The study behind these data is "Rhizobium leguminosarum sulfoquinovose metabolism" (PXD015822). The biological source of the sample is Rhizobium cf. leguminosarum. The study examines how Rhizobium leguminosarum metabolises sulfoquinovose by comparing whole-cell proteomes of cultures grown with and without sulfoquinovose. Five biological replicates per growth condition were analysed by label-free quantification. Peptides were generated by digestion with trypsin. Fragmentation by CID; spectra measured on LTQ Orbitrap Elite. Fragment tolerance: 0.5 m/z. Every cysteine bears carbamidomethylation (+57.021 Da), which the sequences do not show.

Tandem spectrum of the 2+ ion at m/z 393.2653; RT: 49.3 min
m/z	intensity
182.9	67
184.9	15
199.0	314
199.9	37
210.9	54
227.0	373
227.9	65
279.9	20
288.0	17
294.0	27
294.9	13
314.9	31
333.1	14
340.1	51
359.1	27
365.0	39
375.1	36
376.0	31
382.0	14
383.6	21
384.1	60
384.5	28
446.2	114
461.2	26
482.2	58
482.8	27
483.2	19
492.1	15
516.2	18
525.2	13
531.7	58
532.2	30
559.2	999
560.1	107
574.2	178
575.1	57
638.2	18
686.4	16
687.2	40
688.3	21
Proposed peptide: LILSAIR (favoured)
Ions assigned: 359.1 (y3), 446.2 (y4), 559.2 (y5), 227.0 (b2), 340.1 (b3), 199.0 (a2), 384.1 (precursor-H2O(2+)), 560.1 (y5+i)